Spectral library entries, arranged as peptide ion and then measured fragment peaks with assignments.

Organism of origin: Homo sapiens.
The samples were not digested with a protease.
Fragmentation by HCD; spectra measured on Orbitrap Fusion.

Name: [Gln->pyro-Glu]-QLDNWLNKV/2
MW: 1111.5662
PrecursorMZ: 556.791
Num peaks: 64
84.044 16 a1
84.081 92 imm K-NH3
86.097 80 imm L/I
88.039 10 imm D
118.086 28 y1
120.081 22
129.102 100
132.102 14
136.076 9
159.092 22 imm W
173.485 20
185.056 10
197.129 44 a2
209.093 13
225.124 19 b2
226.119 32
229.155 7 y2-NH3
230.078 16 internal DN
243.146 15 internal NK
246.182 36 y2
279.171 7
340.151 12 b3
343.198 11 y3-NH3
356.230 7 internal LNK
360.225 48 y3
371.136 7
409.172 14
426.199 11 a4
454.194 23 b4
456.283 9 y4-NH3
473.309 38 y4
481.224 7
489.740 17 b8-NH3²⁺
498.252 26 b8²⁺
498.752 29 b8²⁺ isotope
533.431 7
533.841 8
535.066 12
539.766 7
540.266 12
546.067 7
546.249 9
547.787 8 parent-H2O²⁺
548.280 44 parent-NH3²⁺
558.448 7
560.153 7
565.924 7
577.241 15
595.252 15
612.278 17 a5
623.248 12 b5-NH3
640.273 62 b5
659.388 15 y5
708.335 13
737.330 8
753.357 27 b6
773.432 7 y6
836.358 7
850.372 12 b7-NH3
867.399 9 b7
869.454 18
983.541 7 y8-H2O
995.494 13 b8
996.493 15 b8 isotope
Reliability: secure

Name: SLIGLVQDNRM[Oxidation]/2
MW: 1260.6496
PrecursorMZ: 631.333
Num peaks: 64
110.071 21
120.081 15
129.102 43
136.075 36
157.133 15
171.113 25
173.128 82 a2
173.484 46
185.128 16
187.071 22
199.180 39
201.123 58 b2
219.134 26
227.176 22
229.119 11
274.104 13
284.197 29 internal LIG
314.208 28 b3
353.217 18 b4-H2O
371.229 18 b4
372.199 33 y3-CH4SO
387.188 14
413.240 19
436.197 17 y3
484.314 16 b5
500.273 12
531.274 38 y9²⁺
551.225 19 y4
565.494 14
565.549 11
574.892 12
578.664 13
580.247 15
585.942 11
587.411 12
595.866 13
598.000 16
601.655 15
602.268 11
610.031 12
610.872 12
611.571 11
613.315 12
615.282 21 y5-CH4SO
616.127 16
618.314 11
620.759 11
622.823 21 parent-NH3²⁺
626.968 11
649.690 14
655.136 20
679.284 67 y5
680.642 11
690.186 13
703.534 12
714.354 34 y6-CH4SO
778.351 81 y6
801.423 13
827.432 17 y7-CH4SO
884.460 54 y8-CH4SO
891.433 13 y7
948.458 100 y8
997.540 19 y9-CH4SO
1061.540 15 y9
Reliability: secure